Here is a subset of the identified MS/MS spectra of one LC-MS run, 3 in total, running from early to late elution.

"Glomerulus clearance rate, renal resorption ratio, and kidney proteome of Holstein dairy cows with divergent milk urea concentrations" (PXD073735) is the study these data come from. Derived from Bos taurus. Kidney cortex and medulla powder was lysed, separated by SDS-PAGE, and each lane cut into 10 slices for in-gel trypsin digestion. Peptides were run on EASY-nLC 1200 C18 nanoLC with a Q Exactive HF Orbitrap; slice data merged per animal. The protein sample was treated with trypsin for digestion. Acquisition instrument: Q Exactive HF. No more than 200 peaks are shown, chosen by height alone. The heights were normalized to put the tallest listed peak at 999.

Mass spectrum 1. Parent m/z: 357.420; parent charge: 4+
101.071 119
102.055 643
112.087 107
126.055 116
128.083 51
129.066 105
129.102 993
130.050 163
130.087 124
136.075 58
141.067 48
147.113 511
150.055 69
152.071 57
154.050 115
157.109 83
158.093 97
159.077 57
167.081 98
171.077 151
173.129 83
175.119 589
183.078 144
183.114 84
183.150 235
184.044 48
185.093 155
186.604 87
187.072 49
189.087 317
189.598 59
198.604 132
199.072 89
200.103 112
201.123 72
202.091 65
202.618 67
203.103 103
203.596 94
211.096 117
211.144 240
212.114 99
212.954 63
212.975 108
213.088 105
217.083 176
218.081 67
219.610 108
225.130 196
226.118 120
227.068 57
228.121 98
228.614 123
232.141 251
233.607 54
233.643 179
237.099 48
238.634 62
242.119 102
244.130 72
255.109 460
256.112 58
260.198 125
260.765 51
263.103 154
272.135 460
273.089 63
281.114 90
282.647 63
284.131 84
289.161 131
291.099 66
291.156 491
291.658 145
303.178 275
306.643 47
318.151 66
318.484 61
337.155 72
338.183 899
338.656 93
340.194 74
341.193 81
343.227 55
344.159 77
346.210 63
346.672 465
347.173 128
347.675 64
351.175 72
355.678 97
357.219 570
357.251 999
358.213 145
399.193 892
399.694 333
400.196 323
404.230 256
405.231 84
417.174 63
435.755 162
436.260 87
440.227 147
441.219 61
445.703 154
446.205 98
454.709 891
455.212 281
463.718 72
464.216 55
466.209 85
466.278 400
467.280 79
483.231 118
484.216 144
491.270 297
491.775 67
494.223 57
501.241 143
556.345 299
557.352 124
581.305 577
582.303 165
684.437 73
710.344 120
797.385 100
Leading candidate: N[Deamidated]RQTESEDKYR [90%]
Chemical formula: C57H91N19O24 | Monoisotopic mass: 1425.6484 Da | Residues the ladder does not order: N1-R2, Q3-T4
Fragment assignments: imm(Q) = 101.071, imm(E) = 102.055, imm(R-NH3) = 112.087, imm(Y) = 136.075, y1-H2O = 157.109, y1-NH3 = 158.093, y1 = 175.119, internal-ES-CO = 189.087, internal-ES-H2O = 199.072, internal-ES = 217.083, y3-NH3++ = 225.130, y3++ = 233.643, b4-H2O++ = 242.119, internal-DK = 244.130, b2-NH3 = 255.109, b2-NH3 iso1 = 256.112, b2 = 272.135, y4++ = 291.156, y4++ iso1 = 291.658, b5-H2O++ = 306.643, y2 = 338.183, y5-H2O++ = 346.672, y5-H2O++ iso1 = 347.173, y5-H2O++ iso2 = 347.675, y5++ = 355.678, y6++ = 399.193, y6++ iso1 = 399.694, y6++ iso2 = 400.196, y7-H2O++ = 454.709, y7-H2O++ iso1 = 455.212, y7++ = 463.718, y7++ iso1 = 464.216, y3 = 466.278, y3 iso1 = 467.280, b4-H2O = 483.231, b4-NH3 = 484.216, b4 = 501.241, y4 = 581.305, y4 iso1 = 582.303, y5 = 710.344, y6 = 797.385

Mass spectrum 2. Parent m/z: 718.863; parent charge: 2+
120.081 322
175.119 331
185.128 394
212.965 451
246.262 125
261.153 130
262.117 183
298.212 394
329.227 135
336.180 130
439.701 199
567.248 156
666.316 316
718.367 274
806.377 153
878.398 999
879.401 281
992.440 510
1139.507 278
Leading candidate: LALFNPDVSW[Trp->Kynurenin]DR [85%]
Chemical formula: C65H97N17O20 | Monoisotopic mass: 1435.7096 Da | Residues the ladder does not order: L1-A2, P6-D7, S9-D11
Fragment assignments: imm(F) = 120.081, y1 = 175.119, b2 = 185.128, internal-FN = 262.117, b3 = 298.212, y7++ = 439.701, y4 = 567.248, y5 = 666.316, y7 = 878.398, y7 iso1 = 879.401, y8 = 992.440, y9 = 1139.507

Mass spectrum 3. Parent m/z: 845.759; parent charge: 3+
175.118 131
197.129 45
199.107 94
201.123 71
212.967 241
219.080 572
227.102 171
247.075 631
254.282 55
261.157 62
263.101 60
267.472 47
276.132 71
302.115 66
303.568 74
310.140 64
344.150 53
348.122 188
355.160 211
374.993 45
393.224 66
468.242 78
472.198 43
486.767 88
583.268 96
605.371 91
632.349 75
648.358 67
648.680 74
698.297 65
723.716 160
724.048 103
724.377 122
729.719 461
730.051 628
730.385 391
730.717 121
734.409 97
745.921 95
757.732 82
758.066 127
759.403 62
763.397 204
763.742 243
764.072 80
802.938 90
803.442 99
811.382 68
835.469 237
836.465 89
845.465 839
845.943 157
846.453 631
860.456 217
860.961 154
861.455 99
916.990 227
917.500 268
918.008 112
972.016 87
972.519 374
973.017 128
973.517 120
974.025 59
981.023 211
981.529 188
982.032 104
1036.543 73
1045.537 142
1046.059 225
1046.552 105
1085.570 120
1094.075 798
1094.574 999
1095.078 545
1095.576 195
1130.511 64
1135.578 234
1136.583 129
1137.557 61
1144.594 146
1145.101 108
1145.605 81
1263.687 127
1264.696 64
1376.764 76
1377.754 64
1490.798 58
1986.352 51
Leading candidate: DMTPEQLDDILKYHTEIVFAR picked at isotope +1 [99%]
Chemical formula: C113H176N28O36S | Monoisotopic mass: 2533.2523 Da | Residues the ladder does not order: D1-M2, D9-I10, I17-V18, F19-A20
Fragment assignments: y1 = 175.118, internal-TP = 199.107, a2 = 219.080, internal-PE = 227.102, b2 = 247.075, b3 = 348.122, internal-PEQ = 355.160, y3 = 393.224, internal-PEQL = 468.242, y8++ = 486.767, internal-PEQLD = 583.268, y5 = 605.371, y10++ = 632.349, internal-PEQLDD = 698.297, y18+++ = 729.719, y18+++ iso1 = 730.051, y18+++ iso2 = 730.385, y18+++ iso3 = 730.717, y6 = 734.409, y19+++ = 763.397, y13++ = 802.938, y13++ iso1 = 803.442, y7 = 835.469, y7 iso1 = 836.465, y14++ = 860.456, y14++ iso1 = 860.961, y14++ iso2 = 861.455, y15++ = 916.990, y15++ iso1 = 917.500, y15++ iso2 = 918.008, y16-H2O++ = 972.016, y8 = 972.519, y8 iso1 = 973.517, y16++ = 981.023, y16++ iso1 = 981.529, y16++ iso2 = 982.032, y17-H2O++ = 1036.543, y17++ = 1045.537, y18-NH3++ = 1085.570, y18++ = 1094.075, y18++ iso1 = 1094.574, y18++ iso2 = 1095.078, y18++ iso3 = 1095.576, y9 = 1135.578, y9 iso1 = 1136.583, y19++ = 1144.594, y19++ iso1 = 1145.101, y19++ iso2 = 1145.605, y10 = 1263.687, y10 iso1 = 1264.696, y11 = 1376.764